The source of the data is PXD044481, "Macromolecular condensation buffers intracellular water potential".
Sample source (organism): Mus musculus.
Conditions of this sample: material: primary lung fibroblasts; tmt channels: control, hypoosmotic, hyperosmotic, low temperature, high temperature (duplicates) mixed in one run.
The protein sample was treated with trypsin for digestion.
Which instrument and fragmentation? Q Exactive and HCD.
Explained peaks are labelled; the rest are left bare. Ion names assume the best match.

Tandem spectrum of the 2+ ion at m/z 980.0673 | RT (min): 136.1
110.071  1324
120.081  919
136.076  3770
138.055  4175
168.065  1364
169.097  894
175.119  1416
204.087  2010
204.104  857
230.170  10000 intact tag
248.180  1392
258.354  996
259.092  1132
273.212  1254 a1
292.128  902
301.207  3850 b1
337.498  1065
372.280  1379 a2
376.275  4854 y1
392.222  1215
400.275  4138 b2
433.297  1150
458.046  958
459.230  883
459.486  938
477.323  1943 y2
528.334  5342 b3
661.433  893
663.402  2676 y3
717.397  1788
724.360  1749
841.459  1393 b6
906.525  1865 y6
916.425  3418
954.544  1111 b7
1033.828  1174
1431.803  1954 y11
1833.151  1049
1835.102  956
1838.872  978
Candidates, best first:
- (tmt)-AVQPSELVGSVWTK(tmt): 99%
Modifications: a TMT 6/10/11-plex tag on the N-terminus and a TMT 6/10/11-plex tag on K14
Error: -2.1 ppm
Explained intensity: 51%
Bond coverage: 9 of 13